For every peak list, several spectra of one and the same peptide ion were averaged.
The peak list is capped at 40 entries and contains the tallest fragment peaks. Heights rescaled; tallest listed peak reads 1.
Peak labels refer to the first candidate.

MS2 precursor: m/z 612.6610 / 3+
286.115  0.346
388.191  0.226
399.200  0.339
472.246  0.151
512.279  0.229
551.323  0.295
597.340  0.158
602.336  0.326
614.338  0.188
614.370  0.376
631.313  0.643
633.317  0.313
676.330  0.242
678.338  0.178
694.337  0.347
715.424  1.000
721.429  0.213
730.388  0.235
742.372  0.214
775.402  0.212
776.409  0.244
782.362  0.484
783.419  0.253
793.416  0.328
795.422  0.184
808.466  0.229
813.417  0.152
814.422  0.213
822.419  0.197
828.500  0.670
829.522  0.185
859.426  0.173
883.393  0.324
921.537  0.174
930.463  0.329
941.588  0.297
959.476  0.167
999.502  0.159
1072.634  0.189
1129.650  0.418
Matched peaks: 631.313 (y5); 730.388 (y6); 859.426 (y7); 930.463 (y8); 694.337 (b6); 793.416 (b7); 676.330 (b6-H2O); 775.402 (b7-H2O); 822.419 (b15-H2O 2+)
Sequence: HVEIQSVIAEVPDMLR (probable, 90%)
Elemental formula: C80H134N22O25S
Share of listed intensity explained: 23%
Bonds covered: 6 of 15

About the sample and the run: The origin of the sample is Zea mays. Tandem mass spectra were obtained by CID.